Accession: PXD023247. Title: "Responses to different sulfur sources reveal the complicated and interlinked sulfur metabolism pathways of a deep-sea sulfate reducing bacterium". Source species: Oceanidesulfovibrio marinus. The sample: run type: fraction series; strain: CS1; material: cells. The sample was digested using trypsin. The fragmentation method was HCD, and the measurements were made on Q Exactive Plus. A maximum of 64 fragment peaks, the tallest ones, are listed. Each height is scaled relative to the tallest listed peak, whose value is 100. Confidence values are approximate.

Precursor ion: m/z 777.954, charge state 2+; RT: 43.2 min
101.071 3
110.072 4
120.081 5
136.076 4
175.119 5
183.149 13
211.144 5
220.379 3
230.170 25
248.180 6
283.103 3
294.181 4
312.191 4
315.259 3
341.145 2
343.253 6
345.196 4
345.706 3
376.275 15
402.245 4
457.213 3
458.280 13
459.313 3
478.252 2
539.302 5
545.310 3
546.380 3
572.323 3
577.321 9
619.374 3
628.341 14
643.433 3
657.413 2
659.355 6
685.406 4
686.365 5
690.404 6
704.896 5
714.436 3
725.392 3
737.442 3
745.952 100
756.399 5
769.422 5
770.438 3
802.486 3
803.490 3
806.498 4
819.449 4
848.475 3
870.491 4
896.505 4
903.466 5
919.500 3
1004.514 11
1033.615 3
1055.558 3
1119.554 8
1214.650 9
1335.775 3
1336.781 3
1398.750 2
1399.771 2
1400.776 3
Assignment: [+229.1629]-LDNIYALM[+15.9949]K[+229.1629] (very high, 99%)
PTMs: a TMT 6/10/11-plex tag on the N-terminus, oxidation on M8 and a TMT 6/10/11-plex tag on K9
Calculated mass: 1553.8893 Da
Explained intensity: 50%
Bonds covered: 7 of 8
From protein: Hydrogenase iron-sulfur subunit (DQK91_16365, A0A6P1ZGL7)
Protein's organism: Oceanidesulfovibrio marinus
Measured neutral mass: 1553.893 Da
Annotation:
* 376.275 = y1
* 870.491 = y5
* 343.253 = b1
* 458.280 = b2
* 572.323 = b3
* 685.406 = b4
* 848.475 = b5
* 919.500 = b6
* 459.313 = y2-CH4SO
* 643.433 = y4-CH4SO
* 690.404 = y4-NH3
* 345.706 = y4-NH3++
* 806.498 = y5-CH4SO
* 1033.615 = y7-CH4SO
* 315.259 = a1
* 657.413 = a4
* 745.952 = precursor-CH4SO++
* 136.076 = imm Y
* 230.170 = tag ion